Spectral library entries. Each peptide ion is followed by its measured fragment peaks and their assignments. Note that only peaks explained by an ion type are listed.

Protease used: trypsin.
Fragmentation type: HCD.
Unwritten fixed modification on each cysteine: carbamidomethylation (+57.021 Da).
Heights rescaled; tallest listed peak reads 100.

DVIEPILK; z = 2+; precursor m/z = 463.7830
pic 70.066 / 12 Imm-P,
pic 72.082 / 27 Imm-V,
pic 84.045 / 3 Imm-E-H2O,
pic 84.081 / 6 Imm-K-NH3,
pic 86.097 / 54 Imm-L/I,
pic 88.040 / 5 a1,
pic 102.055 / 3 Imm-E,
pic 129.102 / 7 y1-H2O,
pic 130.087 / 4 y1-NH3,
pic 147.113 / 10 y1,
pic 183.149 / 9 PI-CO internal,
pic 187.108 / 100 a2,
pic 211.144 / 12 PI internal,
pic 215.103 / 16 b2,
pic 215.138 / 6 IE-CO internal,
pic 242.186 / 2 y2-H2O,
pic 243.134 / 8 IE internal,
pic 260.197 / 14 y2,
pic 322.178 / 2 IEP-H2O internal,
pic 324.228 / 7 PIL internal,
pic 328.187 / 1 b3,
pic 340.186 / 5 IEP internal,
pic 373.281 / 1 y3,
pic 453.271 / 4 IEPI internal,
pic 470.334 / 30 y4,
pic 581.366 / 6 y5-H2O,
pic 599.377 / 6 y5,
pic 712.461 / 17 y6
Certainty: very high

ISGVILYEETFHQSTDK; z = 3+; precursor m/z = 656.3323
pic 136.076 / 100 Imm-Y,
pic 147.113 / 30 y1,
pic 173.129 / 48 a2,
pic 183.114 / 13 b2-H2O,
pic 185.165 / 30 VI-CO internal,
pic 199.181 / 39 IL-CO internal,
pic 201.124 / 46 b2,
pic 213.160 / 20 VI internal,
pic 216.100 / 15 QS internal,
pic 227.175 / 27 IL internal,
pic 240.135 / 47 b3-H2O,
pic 244.129 / 71 y2-H2O,
pic 249.160 / 37 LY-CO internal,
pic 258.145 / 24 b3,
pic 265.118 / 22 YE-CO internal,
pic 270.182 / 33 GVI internal,
pic 277.155 / 18 LY internal,
pic 293.112 / 19 YE internal,
pic 329.219 / 42 a4,
pic 357.214 / 58 b4,
pic 450.219 / 21 y4,
pic 470.296 / 13 b5,
pic 561.255 / 14 y5-NH3,
pic 578.278 / 30 y5,
pic 692.805 / 36 y11^2+,
pic 715.337 / 43 y6,
pic 749.346 / 26 y12^2+,
pic 749.850 / 26 y12^2+ isotope,
pic 805.885 / 18 y13^2+,
pic 862.415 / 27 y7,
pic 963.461 / 40 y8,
pic 1092.497 / 34 y9,
pic 1221.535 / 47 y10,
pic 1384.605 / 68 y11,
pic 1497.694 / 29 y12
Certainty: very high

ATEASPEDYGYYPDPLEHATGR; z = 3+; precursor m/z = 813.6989
pic 173.092 / 15 b2,
pic 175.119 / 4 y1,
pic 185.093 / 6 SP internal,
pic 199.108 / 7 PE-CO internal,
pic 201.087 / 5 EA internal,
pic 203.103 / 4 TE-CO internal,
pic 213.087 / 9 PD internal,
pic 227.103 / 13 PE internal,
pic 231.098 / 7 TE internal,
pic 232.141 / 4 y2,
pic 284.125 / 29 b3-H2O,
pic 302.135 / 18 b3,
pic 333.188 / 8 y3,
pic 336.120 / 7 DYG internal,
pic 342.130 / 38 PED internal,
pic 355.161 / 5 b4-H2O,
pic 373.172 / 6 b4,
pic 376.151 / 3 YPD internal,
pic 384.156 / 7 YGY internal,
pic 404.226 / 12 y4,
pic 429.162 / 7 SPED internal,
pic 440.736 / 29 y8^2+,
pic 442.193 / 9 b5-H2O,
pic 460.206 / 6 b5,
pic 498.252 / 3 y9^2+,
pic 499.183 / 4 DYGY internal,
pic 505.194 / 10 PEDY internal,
pic 541.285 / 27 y5,
pic 546.776 / 22 y10^2+,
pic 562.215 / 7 PEDYG internal,
pic 628.310 / 11 y11^2+,
pic 670.328 / 16 y6,
pic 725.278 / 12 PEDYGY internal,
pic 738.352 / 4 y13^2+,
pic 819.880 / 5 y14^2+,
pic 863.446 / 4 y8-NH3,
pic 877.399 / 3 y15^2+,
pic 880.465 / 100 y8,
pic 990.445 / 21 y17^2+,
pic 995.497 / 9 y9,
pic 1033.964 / 5 y18^2+,
pic 1092.545 / 82 y10,
pic 1255.609 / 26 y11,
pic 1418.676 / 7 y12,
pic 1475.693 / 16 y13,
pic 1638.763 / 4 y14,
pic 1639.759 / 6 y14 isotope,
pic 1753.783 / 4 y15
Certainty: very high

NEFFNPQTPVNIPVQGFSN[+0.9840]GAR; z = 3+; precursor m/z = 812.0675
pic 169.134 / 22 PV-CO internal,
pic 175.119 / 9 y1,
pic 197.129 / 13 PV internal,
pic 216.098 / 8 a2,
pic 226.083 / 4 b2-H2O,
pic 226.119 / 10 PQ internal,
pic 244.093 / 20 b2,
pic 262.120 / 3 FN internal,
pic 303.178 / 48 y3,
pic 309.156 / 5 PQT-H2O internal,
pic 311.172 / 25 PVN internal,
pic 325.187 / 8 NIP internal,
pic 327.167 / 15 PQT internal,
pic 374.133 / 3 b3-NH3,
pic 391.162 / 27 b3,
pic 400.195 / 5 y4-H2O,
pic 409.188 / 4 FFN internal,
pic 410.192 / 6 y8-H2O^2+,
pic 412.219 / 5 TPVN internal,
pic 418.206 / 9 y4,
pic 424.257 / 7 PVNI internal,
pic 441.209 / 4 NPQT internal,
pic 505.236 / 9 y5,
pic 517.259 / 13 y10^2+,
pic 523.291 / 3 PQTPV internal,
pic 538.228 / 4 b4,
pic 635.247 / 3 b5-NH3,
pic 637.333 / 10 PQTPVN internal,
pic 709.327 / 29 y7,
pic 819.374 / 4 y8-H2O,
pic 820.361 / 12 y8-NH3,
pic 837.386 / 23 y8,
pic 877.386 / 3 b7,
pic 936.453 / 10 y9,
pic 960.422 / 3 b8-H2O,
pic 961.411 / 6 b8-NH3,
pic 978.434 / 9 b8,
pic 1015.499 / 3 y10-H2O,
pic 1033.507 / 100 y10,
pic 1146.592 / 4 y11,
pic 1260.640 / 7 y12,
pic 1288.599 / 3 b11,
pic 1456.761 / 9 y14
Certainty: very high